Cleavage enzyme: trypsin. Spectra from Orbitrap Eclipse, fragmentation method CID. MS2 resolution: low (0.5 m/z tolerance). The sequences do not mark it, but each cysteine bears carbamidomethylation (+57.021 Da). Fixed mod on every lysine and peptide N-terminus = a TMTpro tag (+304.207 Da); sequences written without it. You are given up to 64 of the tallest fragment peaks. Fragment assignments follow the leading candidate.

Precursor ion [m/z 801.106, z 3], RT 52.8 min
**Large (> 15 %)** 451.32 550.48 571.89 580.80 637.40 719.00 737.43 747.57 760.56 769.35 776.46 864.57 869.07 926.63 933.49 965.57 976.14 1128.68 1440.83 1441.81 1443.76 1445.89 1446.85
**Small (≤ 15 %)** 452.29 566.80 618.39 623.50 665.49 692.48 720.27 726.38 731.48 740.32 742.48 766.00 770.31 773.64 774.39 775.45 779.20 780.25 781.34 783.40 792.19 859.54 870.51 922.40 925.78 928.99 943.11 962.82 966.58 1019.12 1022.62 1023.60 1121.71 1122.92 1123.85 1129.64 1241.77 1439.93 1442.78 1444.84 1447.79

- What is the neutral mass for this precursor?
  Evaluating 3 × (m/z − 1.00728) gives 2400.296 Da.

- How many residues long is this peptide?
  Its length is 16 residues.

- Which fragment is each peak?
  451.32 is y1 | 550.48 is y2 | 665.49 is y3 | 864.57 is y5 | 965.57 is y6 | 1128.68 is y7 | 1241.77 is y8 | 740.32 is y10^2 | 726.38 is b4 | 922.40 is b6 | 1023.60 is b7 | 580.80 is b8^2 | 637.40 is b9^2 | 719.00 is b10^2 | 769.35 is b11^2 | 869.07 is b13^2 | 926.63 is b14^2 | 976.14 is b15^2 | 776.46 is y4-17 | 731.48 is y10-18^2 | 571.89 is b8-18^2 | 760.56 is b11-18^2 | 452.29 is y1 isotope | 966.58 is y6 isotope | 1129.64 is y7 isotope

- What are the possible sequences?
  GSYNPVTHIYTAQDVK 0.99

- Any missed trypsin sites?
  No, none.

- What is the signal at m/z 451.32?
  The signal at m/z 451.32 corresponds to y1, namely the last residue (K), charge 1+.

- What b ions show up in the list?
  b4, b6, b7, b8, b9, b10, b11, b13, b14 and b15.

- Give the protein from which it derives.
  Beta-hexosaminidase subunit alpha (HEXA, P06865), residues 225 to 240.